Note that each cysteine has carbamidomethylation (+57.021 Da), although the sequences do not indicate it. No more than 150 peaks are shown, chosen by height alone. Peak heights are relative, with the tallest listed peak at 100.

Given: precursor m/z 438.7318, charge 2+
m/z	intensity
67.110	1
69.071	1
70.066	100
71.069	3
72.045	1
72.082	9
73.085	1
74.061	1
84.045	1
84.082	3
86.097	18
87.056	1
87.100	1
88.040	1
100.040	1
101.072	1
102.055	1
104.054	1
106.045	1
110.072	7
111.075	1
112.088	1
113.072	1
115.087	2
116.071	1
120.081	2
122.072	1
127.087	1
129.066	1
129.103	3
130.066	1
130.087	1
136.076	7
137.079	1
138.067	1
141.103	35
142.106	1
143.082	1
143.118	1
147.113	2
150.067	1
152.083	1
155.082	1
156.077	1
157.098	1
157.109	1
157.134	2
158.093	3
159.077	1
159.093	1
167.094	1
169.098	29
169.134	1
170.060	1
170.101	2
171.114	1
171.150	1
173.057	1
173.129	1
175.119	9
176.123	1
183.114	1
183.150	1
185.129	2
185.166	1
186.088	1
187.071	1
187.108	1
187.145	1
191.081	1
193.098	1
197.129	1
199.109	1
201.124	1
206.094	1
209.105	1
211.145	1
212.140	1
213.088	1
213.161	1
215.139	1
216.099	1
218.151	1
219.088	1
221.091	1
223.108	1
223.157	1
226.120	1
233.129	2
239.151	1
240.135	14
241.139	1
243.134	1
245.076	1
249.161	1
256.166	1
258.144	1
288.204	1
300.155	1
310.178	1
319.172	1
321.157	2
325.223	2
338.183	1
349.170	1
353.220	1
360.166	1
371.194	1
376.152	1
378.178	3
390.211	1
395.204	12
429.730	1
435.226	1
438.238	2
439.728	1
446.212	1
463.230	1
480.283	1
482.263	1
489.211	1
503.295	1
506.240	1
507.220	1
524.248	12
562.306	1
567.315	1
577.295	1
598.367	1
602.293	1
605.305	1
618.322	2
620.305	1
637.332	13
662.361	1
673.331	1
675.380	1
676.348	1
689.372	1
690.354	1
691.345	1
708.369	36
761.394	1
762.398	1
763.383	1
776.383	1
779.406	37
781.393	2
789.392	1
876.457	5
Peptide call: PAALEGYR 0.99
Mods: none
Calculated monoisotopic mass: 875.4501 Da
Mass error: -1.2 ppm
Explained intensity: 83%
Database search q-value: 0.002
Taxon: Streptomyces rimosus
Measured neutral mass: 875.449 Da
Peptide ends: one end was not made by the enzyme
Peak labels: 70.066 -> imm. P, 71.069 -> imm. P M+1, 84.045 -> imm. E-18, 86.097 -> imm. L/I, 87.100 -> imm. L/I M+1, 102.055 -> imm. E, 112.088 -> imm. R-17, 115.087 -> internal AA-28, 136.076 -> imm. Y, 137.079 -> imm. Y M+1, 141.103 -> a2, 142.106 -> a2 M+1, 143.082 -> internal AA, 157.109 -> y1-18, 157.134 -> internal AL-28, 158.093 -> y1-17, 159.077 -> internal EG-28, 169.098 -> b2, 170.101 -> b2 M+1, 175.119 -> y1, 176.123 -> y1 M+1, 185.129 -> internal AL, 187.071 -> internal EG, 193.098 -> internal GY-28, 212.140 -> a3, 215.139 -> internal LE-28, 221.091 -> internal GY, 240.135 -> b3, 241.139 -> b3 M+1, 243.134 -> internal LE, 256.166 -> internal AAL, 300.155 -> internal LEG, 319.172 -> y5^2+, 321.157 -> y2-17, 325.223 -> a4, 338.183 -> y2, 353.220 -> b4, 371.194 -> internal ALEG, 378.178 -> y3-17, 390.211 -> y7^2+, 395.204 -> y3, 429.730 -> prec-18^2+, 482.263 -> b5, 506.240 -> y4-18, 507.220 -> y4-17, 524.248 -> y4, 620.305 -> y5-17, 637.332 -> y5, 690.354 -> y6-18, 691.345 -> y6-17, 708.369 -> y6, 761.394 -> y7-18, 779.406 -> y7, 876.457 -> prec

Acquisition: The sample was obtained from Streptomyces rimosus subsp. rimosus. Sample conditions: material: cells. Proteins were cut into peptides with trypsin. MS instrument: Q Exactive HF. Peaks come from MaxQuant's processed lists, in which most multiply charged fragments are given as 1+.